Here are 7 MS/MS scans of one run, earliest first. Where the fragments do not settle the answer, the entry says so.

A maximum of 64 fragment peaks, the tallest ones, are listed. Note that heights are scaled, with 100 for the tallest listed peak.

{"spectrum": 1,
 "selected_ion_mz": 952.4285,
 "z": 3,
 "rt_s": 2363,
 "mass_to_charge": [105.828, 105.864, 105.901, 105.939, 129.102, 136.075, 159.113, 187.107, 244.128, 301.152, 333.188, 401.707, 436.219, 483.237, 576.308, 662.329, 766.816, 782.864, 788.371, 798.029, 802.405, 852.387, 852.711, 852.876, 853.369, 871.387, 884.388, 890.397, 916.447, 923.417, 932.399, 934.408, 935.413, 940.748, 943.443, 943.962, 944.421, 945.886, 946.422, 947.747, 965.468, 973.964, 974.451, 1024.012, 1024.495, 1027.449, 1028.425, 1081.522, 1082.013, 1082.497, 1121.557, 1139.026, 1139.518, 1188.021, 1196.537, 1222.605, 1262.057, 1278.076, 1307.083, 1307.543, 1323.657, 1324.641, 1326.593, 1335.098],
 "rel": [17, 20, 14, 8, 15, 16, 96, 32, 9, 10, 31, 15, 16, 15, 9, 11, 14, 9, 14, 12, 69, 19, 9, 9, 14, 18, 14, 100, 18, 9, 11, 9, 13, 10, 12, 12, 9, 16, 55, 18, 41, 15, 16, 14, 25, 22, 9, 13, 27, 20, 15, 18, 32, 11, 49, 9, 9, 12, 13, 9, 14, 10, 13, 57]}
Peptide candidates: {"SVGGYNDDTN[Deamidated]KQHDTTGVYPEKDTGR": "fairly confident", "SVGGYN[Deamidated]DDTNKQHDTTGVYPEKDTGR": "doubtful"}
Labelled peaks for the leading candidate: 136.08 imm Y; 159.11 a2; 187.11 b2; 244.13 b3; 301.15 b4; 333.19 y3; 401.71 y7²⁺; 483.24 y8²⁺; 576.31 y5; 662.33 y12²⁺; 766.82 b14²⁺; 788.37 y14²⁺; 802.41 y7; 871.39 y23³⁺; 890.40 y24³⁺; 916.45 y16²⁺; 923.42 y25³⁺; 946.42 precursor-H2O³⁺; 965.47 y8; 973.96 y17²⁺; 1024.50 y18²⁺; 1027.45 b19²⁺; 1082.01 y19²⁺; 1121.56 y10; 1139.52 y20²⁺; 1188.02 y21-NH3²⁺; 1196.54 y21²⁺; 1222.61 y11; 1262.06 b23²⁺; 1278.08 y22²⁺; 1323.66 y12; 1326.59 y24-NH3²⁺; 1335.10 y24²⁺

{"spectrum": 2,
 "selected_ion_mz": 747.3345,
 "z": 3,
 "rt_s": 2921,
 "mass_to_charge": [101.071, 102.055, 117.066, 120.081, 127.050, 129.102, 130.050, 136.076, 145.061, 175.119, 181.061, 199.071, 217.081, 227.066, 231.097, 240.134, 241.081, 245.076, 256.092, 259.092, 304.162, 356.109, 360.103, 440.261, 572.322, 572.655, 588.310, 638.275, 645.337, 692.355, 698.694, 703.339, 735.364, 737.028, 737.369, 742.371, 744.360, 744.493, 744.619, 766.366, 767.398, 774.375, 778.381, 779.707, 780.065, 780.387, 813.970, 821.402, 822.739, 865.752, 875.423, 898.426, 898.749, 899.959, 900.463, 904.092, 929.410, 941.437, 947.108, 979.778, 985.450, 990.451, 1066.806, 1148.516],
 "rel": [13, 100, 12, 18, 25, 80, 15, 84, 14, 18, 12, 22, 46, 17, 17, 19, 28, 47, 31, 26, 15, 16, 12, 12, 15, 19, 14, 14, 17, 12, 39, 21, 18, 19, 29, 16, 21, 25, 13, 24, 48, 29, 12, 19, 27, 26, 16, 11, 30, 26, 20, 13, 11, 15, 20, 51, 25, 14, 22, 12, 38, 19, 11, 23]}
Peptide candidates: {"QHGN[Deamidated]TGGLYYGTDTADTGTGPR": "leaning", "Q[Deamidated]HGNTGGLYYGTDTADTGTGPR": "doubtful"}
Labelled peaks for the leading candidate: 101.07 a1; 136.08 imm Y; 175.12 y1; 588.31 y6; 703.34 y7; 774.38 y8; 875.42 y9; 929.41 b9; 990.45 y10; 1148.52 y12

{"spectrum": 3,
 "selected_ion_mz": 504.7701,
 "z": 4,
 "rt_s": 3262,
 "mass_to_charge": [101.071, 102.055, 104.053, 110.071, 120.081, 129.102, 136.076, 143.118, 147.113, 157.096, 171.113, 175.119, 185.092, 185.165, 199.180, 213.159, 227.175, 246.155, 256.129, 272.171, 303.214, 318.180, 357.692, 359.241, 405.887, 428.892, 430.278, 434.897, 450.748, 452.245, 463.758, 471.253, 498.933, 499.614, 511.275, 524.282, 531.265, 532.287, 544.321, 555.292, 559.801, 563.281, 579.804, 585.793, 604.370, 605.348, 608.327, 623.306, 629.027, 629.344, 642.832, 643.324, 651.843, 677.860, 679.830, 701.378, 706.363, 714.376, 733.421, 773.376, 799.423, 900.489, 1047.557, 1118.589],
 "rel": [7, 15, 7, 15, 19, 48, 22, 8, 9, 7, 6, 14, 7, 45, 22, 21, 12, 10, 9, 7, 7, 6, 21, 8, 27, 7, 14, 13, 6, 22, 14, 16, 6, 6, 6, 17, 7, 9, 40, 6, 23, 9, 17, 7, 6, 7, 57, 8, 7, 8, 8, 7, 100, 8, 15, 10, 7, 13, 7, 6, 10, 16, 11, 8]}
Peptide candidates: {"LLTPHYRDTM[Oxidation]NINALAR with an M+1 precursor": "fairly confident", "LLTP[Oxidation]HYRDTMNINALAR with an M+1 precursor": "doubtful"}
Labelled peaks for the leading candidate: 104.05 imm M; 110.07 imm H; 136.08 imm Y; 175.12 y1; 199.18 a2; 227.18 b2; 246.16 y2; 359.24 y3; 430.28 y4; 544.32 y5; 563.28 y14³⁺; 679.83 b11²⁺

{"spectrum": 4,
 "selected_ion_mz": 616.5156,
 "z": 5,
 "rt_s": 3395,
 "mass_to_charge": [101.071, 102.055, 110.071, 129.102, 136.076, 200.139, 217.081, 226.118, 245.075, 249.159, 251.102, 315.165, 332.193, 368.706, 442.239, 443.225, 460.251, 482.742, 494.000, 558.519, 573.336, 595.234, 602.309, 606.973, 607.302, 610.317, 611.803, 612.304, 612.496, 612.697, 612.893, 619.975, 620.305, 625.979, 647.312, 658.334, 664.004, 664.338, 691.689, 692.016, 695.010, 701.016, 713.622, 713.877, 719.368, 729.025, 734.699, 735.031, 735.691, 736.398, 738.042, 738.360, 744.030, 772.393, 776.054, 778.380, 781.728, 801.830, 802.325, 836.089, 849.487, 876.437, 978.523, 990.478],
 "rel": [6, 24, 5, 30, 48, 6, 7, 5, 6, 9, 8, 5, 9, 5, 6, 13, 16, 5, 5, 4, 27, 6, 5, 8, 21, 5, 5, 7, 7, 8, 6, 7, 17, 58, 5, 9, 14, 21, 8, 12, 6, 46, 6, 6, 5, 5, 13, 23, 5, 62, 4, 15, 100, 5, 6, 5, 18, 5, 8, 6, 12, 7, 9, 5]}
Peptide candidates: {"C[Carbamidomethyl]TLNRNALRRPSYTN[Deamidated]GPQEIYIQQGK": "leaning", "C[Carbamidomethyl]TLN[Deamidated]RNALRRPSYTNGPQEIYIQQGK": "doubtful", "C[Carbamidomethyl]TLNRN[Deamidated]ALRRPSYTNGPQEIYIQQGK": "doubtful"}
Labelled peaks for the leading candidate: 101.07 imm Q; 102.06 imm E; 129.10 y1-H2O; 136.08 imm Y; 217.08 int TN[Deamidated]; 226.12 int PQ; 251.10 int SY; 315.17 y3-NH3; 332.19 y3; 368.71 y6²⁺; 442.24 y4-H2O; 443.23 y4-NH3; 460.25 y4; 573.34 y5; 606.97 b15³⁺; 625.98 b16³⁺; 658.33 b17³⁺; 701.02 b18³⁺; 719.37 y6-NH3; 736.40 y6; 744.03 b19³⁺; 781.73 b20³⁺; 836.09 b21³⁺; 849.49 y7; 978.52 y8

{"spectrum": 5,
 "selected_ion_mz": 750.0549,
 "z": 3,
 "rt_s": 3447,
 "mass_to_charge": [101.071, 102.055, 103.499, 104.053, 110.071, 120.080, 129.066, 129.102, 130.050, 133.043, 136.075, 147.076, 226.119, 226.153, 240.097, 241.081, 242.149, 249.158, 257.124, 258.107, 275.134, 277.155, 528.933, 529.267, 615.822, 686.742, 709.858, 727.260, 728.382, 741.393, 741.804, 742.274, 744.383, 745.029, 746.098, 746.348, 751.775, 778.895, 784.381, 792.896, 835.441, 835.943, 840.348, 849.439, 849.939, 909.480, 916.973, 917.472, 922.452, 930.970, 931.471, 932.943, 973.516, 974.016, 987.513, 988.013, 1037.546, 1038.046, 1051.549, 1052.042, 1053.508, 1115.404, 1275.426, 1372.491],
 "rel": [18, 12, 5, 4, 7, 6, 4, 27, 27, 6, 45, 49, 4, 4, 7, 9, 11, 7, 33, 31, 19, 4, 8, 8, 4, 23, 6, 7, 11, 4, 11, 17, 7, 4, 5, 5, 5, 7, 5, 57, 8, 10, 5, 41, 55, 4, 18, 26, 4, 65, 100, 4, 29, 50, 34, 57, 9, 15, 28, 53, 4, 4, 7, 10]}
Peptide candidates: {"NALRRPSYTNGPQEIYIQQ": "fairly confident"}
Labelled peaks: 101.07 imm Q; 102.06 imm E; 129.07 y1-H2O; 130.05 y1-NH3; 136.08 imm Y; 147.08 y1; 257.12 y2-H2O; 258.11 y2-NH3; 275.13 y2; 615.82 b11²⁺; 728.38 b13²⁺; 744.38 precursor-NH3³⁺; 784.38 b14-NH3²⁺; 792.90 b14²⁺; 849.44 b15²⁺; 849.94 b15²⁺ 13C; 922.45 b16-NH3²⁺; 930.97 b16²⁺; 931.47 b16²⁺ 13C; 987.51 b17²⁺; 988.01 b17²⁺ 13C; 1051.55 b18²⁺; 1052.04 b18²⁺ 13C

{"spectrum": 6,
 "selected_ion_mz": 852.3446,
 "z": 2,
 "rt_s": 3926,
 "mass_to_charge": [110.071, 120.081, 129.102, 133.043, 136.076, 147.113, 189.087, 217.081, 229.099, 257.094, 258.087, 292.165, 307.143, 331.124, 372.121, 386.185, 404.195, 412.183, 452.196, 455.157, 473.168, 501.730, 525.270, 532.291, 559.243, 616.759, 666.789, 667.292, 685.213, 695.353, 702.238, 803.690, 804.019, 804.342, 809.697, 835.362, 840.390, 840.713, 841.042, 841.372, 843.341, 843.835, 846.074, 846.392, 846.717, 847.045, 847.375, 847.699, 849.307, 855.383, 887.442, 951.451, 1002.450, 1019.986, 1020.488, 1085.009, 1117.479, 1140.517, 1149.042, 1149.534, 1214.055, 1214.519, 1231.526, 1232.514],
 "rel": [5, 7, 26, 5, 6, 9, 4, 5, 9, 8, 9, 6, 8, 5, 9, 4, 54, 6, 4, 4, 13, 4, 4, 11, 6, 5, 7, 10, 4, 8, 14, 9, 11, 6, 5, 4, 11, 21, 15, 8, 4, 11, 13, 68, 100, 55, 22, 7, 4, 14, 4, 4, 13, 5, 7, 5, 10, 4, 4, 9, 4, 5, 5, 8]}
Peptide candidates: {"C[Pyro-carbamidomethyl]LDTNDFC[Carbamidomethyl]YKPC[Carbamidomethyl]K": "leaning"}
Labelled peaks: 120.08 imm F; 129.10 y1-H2O; 133.04 imm C(cam); 136.08 imm Y; 147.11 y1; 229.10 a2; 257.09 b2; 307.14 y2; 331.12 int DTN; 372.12 b3; 386.19 y3-H2O; 404.20 y3; 452.20 int C[Carbamidomethyl]YK; 455.16 b4-H2O; 473.17 b4; 501.73 y7²⁺; 532.29 y4; 559.24 y8²⁺; 666.79 y10²⁺; 667.29 y10²⁺ 13C; 685.21 b6-NH3; 695.35 y5; 702.24 b6; 843.34 precursor-H2O²⁺; 843.84 precursor-NH3²⁺; 849.31 b7; 855.38 y6; 1002.45 y7; 1117.48 y8; 1231.53 y9

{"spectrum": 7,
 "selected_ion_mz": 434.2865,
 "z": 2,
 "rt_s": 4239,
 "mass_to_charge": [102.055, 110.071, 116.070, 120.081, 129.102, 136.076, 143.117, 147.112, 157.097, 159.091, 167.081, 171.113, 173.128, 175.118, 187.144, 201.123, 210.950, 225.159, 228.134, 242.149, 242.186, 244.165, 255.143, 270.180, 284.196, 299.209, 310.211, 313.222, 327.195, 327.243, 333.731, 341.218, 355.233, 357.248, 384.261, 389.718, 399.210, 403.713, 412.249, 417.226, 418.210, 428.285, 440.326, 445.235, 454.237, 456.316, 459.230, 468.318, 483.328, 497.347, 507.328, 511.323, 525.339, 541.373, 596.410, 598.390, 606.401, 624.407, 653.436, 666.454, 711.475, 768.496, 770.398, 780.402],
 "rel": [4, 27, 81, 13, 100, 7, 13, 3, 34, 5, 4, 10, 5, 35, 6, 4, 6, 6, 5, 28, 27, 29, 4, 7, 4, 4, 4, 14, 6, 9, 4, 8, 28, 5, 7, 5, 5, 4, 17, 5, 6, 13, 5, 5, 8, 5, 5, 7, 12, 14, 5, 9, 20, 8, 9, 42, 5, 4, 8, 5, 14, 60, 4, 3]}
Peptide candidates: {"VGLAVALKP": "fairly confident"}
Labelled peaks: 116.07 y1; 129.10 a2; 143.12 int GL-CO; 157.10 b2; 171.11 int GL; 242.15 int GLA; 242.19 a3; 244.17 y2; 270.18 b3; 284.20 int LAV; 313.22 a4; 341.22 b4; 355.23 int LAVA; 357.25 y3; 428.29 y4; 483.33 a6; 511.32 b6; 596.41 a7; 598.39 y6; 606.40 b7-H2O; 624.41 b7; 711.48 y7; 768.50 y8

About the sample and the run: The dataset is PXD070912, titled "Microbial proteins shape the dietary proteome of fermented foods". Sample details: material: tempeh; extract: SDS lysate, S-Trap tryptic peptides. The enzyme used for digestion was trypsin. The peptide ions were fragmented by HCD; the mass spectrometer was Orbitrap Exploris 480.